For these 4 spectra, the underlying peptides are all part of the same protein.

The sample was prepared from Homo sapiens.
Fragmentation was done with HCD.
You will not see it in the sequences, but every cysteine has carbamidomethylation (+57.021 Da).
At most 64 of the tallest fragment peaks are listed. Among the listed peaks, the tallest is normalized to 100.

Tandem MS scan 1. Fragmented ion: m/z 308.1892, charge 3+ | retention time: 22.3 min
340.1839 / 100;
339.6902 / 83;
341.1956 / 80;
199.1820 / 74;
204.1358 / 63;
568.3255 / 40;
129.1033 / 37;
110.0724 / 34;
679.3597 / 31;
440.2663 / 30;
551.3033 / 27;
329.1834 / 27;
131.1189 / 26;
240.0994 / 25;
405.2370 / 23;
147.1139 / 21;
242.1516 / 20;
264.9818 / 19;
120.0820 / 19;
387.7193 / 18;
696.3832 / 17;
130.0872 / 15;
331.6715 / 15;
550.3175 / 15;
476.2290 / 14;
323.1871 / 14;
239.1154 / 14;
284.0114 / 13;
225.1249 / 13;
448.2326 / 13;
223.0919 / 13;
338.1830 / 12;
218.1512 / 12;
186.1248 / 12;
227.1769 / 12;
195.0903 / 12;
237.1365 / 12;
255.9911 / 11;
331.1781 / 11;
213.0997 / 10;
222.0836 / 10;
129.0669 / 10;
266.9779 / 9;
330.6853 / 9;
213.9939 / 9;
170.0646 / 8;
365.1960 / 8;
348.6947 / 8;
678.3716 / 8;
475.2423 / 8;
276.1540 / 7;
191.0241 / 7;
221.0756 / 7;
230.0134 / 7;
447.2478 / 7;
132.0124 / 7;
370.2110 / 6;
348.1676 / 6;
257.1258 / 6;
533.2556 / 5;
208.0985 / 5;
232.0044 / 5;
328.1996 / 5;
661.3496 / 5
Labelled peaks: 147.11 -> y1+ +K, 204.14 -> y2+ +G, 341.20 -> y3+ +H, 440.27 -> y4+ +V, 568.33 -> y5+ +Q, 696.38 -> y6+ +Q, 348.69 -> y6++, 405.24 -> y7++ +L, 227.18 -> b2+ +LL, 129.10 -> y1-H2O+, 130.09 -> y1-NH3+, 186.12 -> y2-H2O+, 323.19 -> y3-H2O+, 551.30 -> y5-NH3+, 276.15 -> y5-NH3++, 679.36 -> y6-NH3+, 340.18 -> y6-NH3++, 199.18 -> a2+, 195.09 -> HG internal, 237.14 -> VH internal, 242.15 -> LQ internal, 257.13 -> QQ internal, 365.20 -> QVH internal, 370.21 -> LQQ internal, 110.07 -> immonium H
Possible peptides:
* LLQQVHGK - very strong

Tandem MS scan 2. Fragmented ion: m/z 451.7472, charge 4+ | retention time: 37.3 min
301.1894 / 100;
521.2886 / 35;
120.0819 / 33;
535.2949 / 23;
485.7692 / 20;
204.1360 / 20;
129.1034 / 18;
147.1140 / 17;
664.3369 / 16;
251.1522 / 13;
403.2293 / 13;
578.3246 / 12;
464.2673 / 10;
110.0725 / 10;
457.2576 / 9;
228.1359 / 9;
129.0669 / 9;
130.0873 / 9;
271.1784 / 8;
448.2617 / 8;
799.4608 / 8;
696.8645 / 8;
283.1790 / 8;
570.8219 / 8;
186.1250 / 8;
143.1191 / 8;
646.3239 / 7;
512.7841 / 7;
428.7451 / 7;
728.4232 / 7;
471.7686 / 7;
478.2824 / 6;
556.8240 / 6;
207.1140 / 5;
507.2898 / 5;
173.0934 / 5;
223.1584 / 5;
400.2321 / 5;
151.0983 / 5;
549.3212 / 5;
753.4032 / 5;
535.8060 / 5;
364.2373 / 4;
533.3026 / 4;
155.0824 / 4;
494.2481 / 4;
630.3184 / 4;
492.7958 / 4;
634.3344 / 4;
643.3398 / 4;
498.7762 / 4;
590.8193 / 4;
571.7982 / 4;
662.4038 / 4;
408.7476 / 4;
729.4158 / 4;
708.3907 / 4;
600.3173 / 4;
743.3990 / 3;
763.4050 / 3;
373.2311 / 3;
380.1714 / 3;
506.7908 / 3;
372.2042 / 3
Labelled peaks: 147.11 -> y1+ +K, 204.14 -> y2+ +G, 301.19 -> y3+ +P, 151.10 -> y3++, 448.26 -> y4+ +F, 535.29 -> y5+ +S, 664.34 -> y6+ +E, 763.41 -> y7+ +V, 696.86 -> y12++, 753.40 -> y13++ +L, 129.07 -> b2+ +AG, 549.32 -> b6+, 662.40 -> b7+ +I, 799.46 -> b8+ +H, 400.23 -> b8++, 464.27 -> b9++ +Q, 521.29 -> b10++ +N, 570.82 -> b11++ +V, 129.10 -> y1-H2O+, 130.09 -> y1-NH3+, 186.13 -> y2-H2O+, 283.18 -> y3-H2O+, 646.32 -> y6-H2O+, 494.25 -> y9-H2O++, 155.08 -> PG internal, 223.16 -> LH-CO internal, 228.14 -> GGI internal, 251.15 -> LH internal, 364.24 -> ILH internal, 380.17 -> HQN internal, 110.07 -> immonium H, 120.08 -> immonium F
Possible peptides:
* AGGILHIHQNVESFPGK - very strong

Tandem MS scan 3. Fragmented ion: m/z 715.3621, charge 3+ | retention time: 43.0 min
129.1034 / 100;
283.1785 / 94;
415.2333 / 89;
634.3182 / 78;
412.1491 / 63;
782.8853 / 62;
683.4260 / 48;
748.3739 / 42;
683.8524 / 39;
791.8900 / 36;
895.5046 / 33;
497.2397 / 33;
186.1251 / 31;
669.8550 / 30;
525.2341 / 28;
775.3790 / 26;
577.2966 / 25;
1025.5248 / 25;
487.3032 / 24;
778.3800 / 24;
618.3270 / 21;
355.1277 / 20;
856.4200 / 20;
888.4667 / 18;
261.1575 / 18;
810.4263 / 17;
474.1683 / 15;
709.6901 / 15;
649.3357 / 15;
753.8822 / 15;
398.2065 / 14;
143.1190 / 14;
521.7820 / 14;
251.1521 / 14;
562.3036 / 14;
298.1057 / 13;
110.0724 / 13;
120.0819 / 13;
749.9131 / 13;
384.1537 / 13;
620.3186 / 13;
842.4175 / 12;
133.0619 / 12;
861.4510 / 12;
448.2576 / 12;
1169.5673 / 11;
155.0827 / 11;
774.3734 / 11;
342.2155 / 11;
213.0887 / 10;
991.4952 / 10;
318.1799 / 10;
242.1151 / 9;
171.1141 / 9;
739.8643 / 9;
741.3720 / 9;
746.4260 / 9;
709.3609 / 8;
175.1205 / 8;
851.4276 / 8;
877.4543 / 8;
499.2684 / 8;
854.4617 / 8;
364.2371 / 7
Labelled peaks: 133.06 -> y1+ +N, 261.16 -> y2+ +K, 318.18 -> y3+ +G, 415.23 -> y4+ +P, 562.30 -> y5+ +F, 649.34 -> y6+ +S, 778.38 -> y7+ +E, 877.45 -> y8+ +V, 991.50 -> y9+ +N, 753.88 -> y13++, 810.43 -> y14++ +L, 298.11 -> b3+ +[Gln->pyro-Glu]-QDA, 355.13 -> b4+ +G, 412.15 -> b5+ +G, 525.23 -> b6+ +I, 775.38 -> b8+ +LH, 888.47 -> b9+ +I, 1025.52 -> b10+ +H, 577.30 -> b11++ +Q, 634.32 -> b12++ +N, 683.85 -> b13++ +V, 748.37 -> b14++ +E, 791.89 -> b15++ +S, 398.21 -> y4-NH3+, 739.86 -> b14-NH3++, 782.89 -> b15-H2O++, 856.42 -> b16-H2O++, 384.15 -> a5+, 497.24 -> a6+, 709.36 -> parent-H2O+++, 709.69 -> parent-NH3+++, 143.12 -> GI-CO internal, 155.08 -> PG internal, 171.11 -> GI internal, 186.13 -> GK internal, 251.15 -> LH internal, 283.18 -> PGK internal, 364.24 -> ILH internal, 110.07 -> immonium H, 120.08 -> immonium F
Possible peptides:
* [Gln->pyro-Glu]-QDAGGILHIHQNVESFPGKN - very strong

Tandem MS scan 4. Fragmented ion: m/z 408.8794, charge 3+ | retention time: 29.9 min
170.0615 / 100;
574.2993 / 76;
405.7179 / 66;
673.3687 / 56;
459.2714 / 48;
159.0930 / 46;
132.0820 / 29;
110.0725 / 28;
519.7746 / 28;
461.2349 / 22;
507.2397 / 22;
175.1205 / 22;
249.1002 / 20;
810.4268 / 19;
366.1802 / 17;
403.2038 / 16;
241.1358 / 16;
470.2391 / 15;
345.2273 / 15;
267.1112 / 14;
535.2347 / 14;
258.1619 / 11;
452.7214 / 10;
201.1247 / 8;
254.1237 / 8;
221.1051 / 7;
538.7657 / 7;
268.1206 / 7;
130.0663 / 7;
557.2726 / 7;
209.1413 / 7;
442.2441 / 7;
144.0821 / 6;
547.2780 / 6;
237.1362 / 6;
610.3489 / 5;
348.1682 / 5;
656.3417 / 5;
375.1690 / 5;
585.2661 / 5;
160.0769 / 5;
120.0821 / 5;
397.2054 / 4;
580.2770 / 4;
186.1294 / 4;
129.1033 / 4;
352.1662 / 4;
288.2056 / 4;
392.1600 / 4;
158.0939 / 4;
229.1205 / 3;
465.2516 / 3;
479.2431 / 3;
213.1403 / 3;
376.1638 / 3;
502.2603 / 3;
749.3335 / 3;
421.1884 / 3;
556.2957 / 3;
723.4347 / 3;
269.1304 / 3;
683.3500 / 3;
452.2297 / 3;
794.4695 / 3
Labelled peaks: 175.12 -> y1+ +R, 288.21 -> y2+ +I, 345.23 -> y3+ +G, 459.27 -> y4+ +N, 574.30 -> y5+ +D, 673.37 -> y6+ +V, 810.43 -> y7+ +H, 405.72 -> y7++, 470.24 -> y8++ +E, 519.77 -> y9++ +V, 158.09 -> y1-NH3+, 442.24 -> y4-NH3+, 557.27 -> y5-NH3+, 656.34 -> y6-NH3+, 397.21 -> y7-NH3++, 461.23 -> y8-H2O++, 258.16 -> a2+, 403.20 -> parent-NH3+++, 201.12 -> VE-CO internal, 209.14 -> HV-CO internal, 229.12 -> VE internal, 237.14 -> HV internal, 249.10 -> EH-H2O internal, 267.11 -> EH internal, 348.17 -> VEH-H2O internal, 352.17 -> HVD internal, 366.18 -> VEH internal, 465.25 -> VEHV internal, 110.07 -> immonium H, 159.09 -> immonium W
Possible peptides:
* WVEHVDNGIR - very strong

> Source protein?
tRNA wybutosine-synthesizing protein 2 homolog (TRMT12, Q53H54).

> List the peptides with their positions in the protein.
WVEHVDNGIR (198-207), QDAGGILHIHQNVESFPGKN (327-346), AGGILHIHQNVESFPGK (329-345), LLQQVHGK (406-413).

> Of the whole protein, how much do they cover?
Coverage = 38/448 residues = 8%.